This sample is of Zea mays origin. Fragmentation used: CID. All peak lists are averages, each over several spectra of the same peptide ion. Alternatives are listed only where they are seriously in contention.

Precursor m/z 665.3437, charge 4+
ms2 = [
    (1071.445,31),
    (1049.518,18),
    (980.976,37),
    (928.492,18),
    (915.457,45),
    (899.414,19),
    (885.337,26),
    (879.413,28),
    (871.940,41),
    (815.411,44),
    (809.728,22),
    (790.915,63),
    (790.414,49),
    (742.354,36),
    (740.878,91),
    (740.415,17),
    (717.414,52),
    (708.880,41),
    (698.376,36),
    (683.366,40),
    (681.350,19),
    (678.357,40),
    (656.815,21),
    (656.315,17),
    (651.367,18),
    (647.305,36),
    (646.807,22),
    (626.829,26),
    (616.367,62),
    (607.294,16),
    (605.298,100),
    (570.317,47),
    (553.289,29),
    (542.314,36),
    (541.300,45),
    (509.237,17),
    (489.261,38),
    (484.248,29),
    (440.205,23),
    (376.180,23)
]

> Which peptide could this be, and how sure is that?
  TLQNLQMSYVDLFLIHHPVSM[Oxidation]R - 0.99

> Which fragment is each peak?
376.18 internal DLF; 440.21 y7++; 484.25 internal QNLQ; 489.26 internal DLFL; 541.30 y5-CH4SO+; 542.31 a5+; 553.29 y9++; 570.32 b5+; 605.30 y5+; 626.83 y10++; 651.37 y11-CH4SO++; 678.36 y6-CH4SO+; 681.35 b6-NH3+; 683.37 y11++; 698.38 b6+; 708.88 y12-CH4SO++; 740.88 y12++; 742.35 y6+; 790.41 y13++; 790.92 y13++ 13C; 815.41 y7-CH4SO+; 871.94 y14++; 879.41 y7+; 899.41 b8-NH3+; 915.46 y15++; 928.49 y8-CH4SO+; 980.98 y16++